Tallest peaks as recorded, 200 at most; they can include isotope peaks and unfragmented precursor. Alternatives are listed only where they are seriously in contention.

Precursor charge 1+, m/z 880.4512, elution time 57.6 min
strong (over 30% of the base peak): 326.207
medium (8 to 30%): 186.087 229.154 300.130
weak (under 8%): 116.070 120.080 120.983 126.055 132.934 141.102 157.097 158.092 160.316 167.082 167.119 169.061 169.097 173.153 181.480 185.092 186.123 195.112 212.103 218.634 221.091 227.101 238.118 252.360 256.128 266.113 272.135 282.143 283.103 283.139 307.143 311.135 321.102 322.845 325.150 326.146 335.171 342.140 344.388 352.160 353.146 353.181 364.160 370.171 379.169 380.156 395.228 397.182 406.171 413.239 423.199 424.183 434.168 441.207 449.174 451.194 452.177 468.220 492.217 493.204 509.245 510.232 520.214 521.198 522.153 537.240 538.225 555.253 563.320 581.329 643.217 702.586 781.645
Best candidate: NANPASPPL
ID confidence: very strong
Runners-up: n/a
Chemical formula: C38H61N11O13 | Calculated mass: 879.4450 Da | Mass error: -1.3 ppm | Intensity explained: 84% | Cleavages seen: 6 of 8 | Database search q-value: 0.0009 | Species: Homo sapiens | Residues the ladder does not order: N1-A2, P8-L9
Peak annotations: 326.207 [y(3)], 229.154 [y(2)], 186.087 [b(2)], 300.130 [b(3)], 538.225 [b(6)-17], 413.239 [y(4)], 256.128 [internal PAS], 581.329 [y(6)], 185.092 [internal SP], 555.253 [b(6)], 212.103 [internal NP], 451.194 [b(5)-17], 238.118 [internal PAS-18], 370.171 [internal NPAS], 397.182 [b(4)], 380.156 [b(4)-17], 468.220 [b(5)], 157.097 [internal SP-28], 283.139 [internal ANP], 395.228 [y(4)-18], 169.097 [internal PA], 195.112 [internal PP], 563.320 [y(6)-18], 353.181 [internal PASP], 537.240 [b(6)-18], 272.135 [a(3)], 167.082 [internal SP-18], 282.143 [internal SPP], 379.169 [b(4)-18], 141.102 [internal PA-28], 158.092 [a(2)], 167.119 [internal PP-28]

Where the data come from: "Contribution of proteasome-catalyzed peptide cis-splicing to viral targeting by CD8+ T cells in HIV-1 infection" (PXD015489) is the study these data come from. Source species: Homo sapiens. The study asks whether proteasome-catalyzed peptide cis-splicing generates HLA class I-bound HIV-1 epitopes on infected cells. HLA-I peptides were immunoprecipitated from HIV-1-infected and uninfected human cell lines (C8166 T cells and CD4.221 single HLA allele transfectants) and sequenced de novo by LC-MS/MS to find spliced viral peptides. Sample details: strain: CD4.221 HLA-C*03:03 transfectant; material: B cell line cells; treatment: HIV-1 NL4-3 infection; extract: HLA class I-bound peptides (W6/32 immunoprecipitation). Prep note: protease digestion skipped. The peptides were measured on Orbitrap Fusion Lumos.